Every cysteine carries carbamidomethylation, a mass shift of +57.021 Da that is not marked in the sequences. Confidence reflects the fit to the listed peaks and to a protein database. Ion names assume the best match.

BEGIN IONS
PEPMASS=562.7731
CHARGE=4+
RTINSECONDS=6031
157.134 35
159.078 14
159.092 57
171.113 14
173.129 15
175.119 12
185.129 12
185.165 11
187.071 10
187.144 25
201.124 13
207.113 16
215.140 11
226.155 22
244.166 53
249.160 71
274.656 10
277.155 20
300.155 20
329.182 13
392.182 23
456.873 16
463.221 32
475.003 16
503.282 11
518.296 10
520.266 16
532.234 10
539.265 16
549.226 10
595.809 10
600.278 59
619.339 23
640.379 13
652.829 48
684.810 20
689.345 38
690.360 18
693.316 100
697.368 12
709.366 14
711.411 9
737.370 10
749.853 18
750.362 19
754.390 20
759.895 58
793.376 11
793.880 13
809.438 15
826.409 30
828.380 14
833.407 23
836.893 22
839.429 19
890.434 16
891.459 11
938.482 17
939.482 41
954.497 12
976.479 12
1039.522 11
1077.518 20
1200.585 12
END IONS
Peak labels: 244.166 [y2+ +PK]; 689.345 [y6+]; 826.409 [y7+ +H]; 1039.522 [y9+ +NV]; 520.266 [y9++]; 600.278 [y10++ +C]; 693.316 [y11++ +W]; 749.853 [y12++ +L]; 793.376 [y13++ +S]; 836.893 [y14++ +S]; 277.155 [b2+ +YI]; 392.182 [b3+ +D]; 463.221 [b4+ +A]; 750.362 [b7+ +ISS]; 226.155 [y2-H2O+]; 684.810 [y11-NH3++]; 828.380 [y14-NH3++]; 249.160 [a2+]; 157.134 [AI-CO internal]; 159.078 [DA-CO internal]; 173.129 [IS-CO internal]; 185.129 [AI internal]; 187.071 [DA internal]; 201.124 [IS internal]; 300.155 [IDA internal]; 159.092 [immonium W]; 793.880 [y13++ M+1]
Peptide: YIDAISSLWCNVHGHNHPK - high
Molecular formula: C100H146N30O28S | Monoisotopic mass: 2247.0644 Da | Mass error: -0.5 ppm | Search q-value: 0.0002 | Organism: Aquifex aeolicus | Observed mass: 2247.063 Da | Order not shown by the fragments: Y1-I2, N11-V12, G14-H17, P18-K19

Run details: Derived from Aquifex aeolicus. Experimental condition: strain: VF5; material: cells; medium: SME mineral medium with H2/CO2 and thiosulfate; time: late exponential phase; extract: soluble fraction. Proteins were digested with trypsin. Instrument used: Q Exactive. Fragmentation used: HCD.